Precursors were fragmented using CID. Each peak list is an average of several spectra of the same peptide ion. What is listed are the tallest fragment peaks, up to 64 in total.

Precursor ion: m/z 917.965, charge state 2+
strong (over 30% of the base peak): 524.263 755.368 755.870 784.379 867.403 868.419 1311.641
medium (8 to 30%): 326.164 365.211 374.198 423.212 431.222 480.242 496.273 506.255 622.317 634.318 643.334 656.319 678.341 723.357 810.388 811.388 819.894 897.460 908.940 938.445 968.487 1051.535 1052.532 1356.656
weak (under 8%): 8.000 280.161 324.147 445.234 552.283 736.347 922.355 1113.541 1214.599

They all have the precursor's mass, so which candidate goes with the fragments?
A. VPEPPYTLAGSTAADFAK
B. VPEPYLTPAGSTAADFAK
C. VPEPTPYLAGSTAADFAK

C, namely VPEPTPYLAGSTAADFAK. Match counts for b and y ions: 16 for A, 14 for B and 20 for C.

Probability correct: 0.99
Peak identities: internal PEP at 324.147; b3+ at 326.164; y3+ at 365.211; internal PYL at 374.198; b4+ at 423.212; internal PYLA at 445.234; y4+ at 480.242; a5+ at 496.273; b5-H2O+ at 506.255; b5+ at 524.263; y6+ at 622.317; internal PTPYLA at 643.334; y13++ at 656.319; y7+ at 723.357; y15++ at 755.368; y15++ 13C at 755.870; b7+ at 784.379; y8+ at 810.388; y16-NH3++ at 811.388; y16++ at 819.894; y9+ at 867.403; y17++ at 868.419; b8+ at 897.460; precursor-H2O++ at 908.940; y10+ at 938.445; b9+ at 968.487; y11+ at 1051.535; y11+ 13C at 1052.532; y12+ at 1214.599; y13+ at 1311.641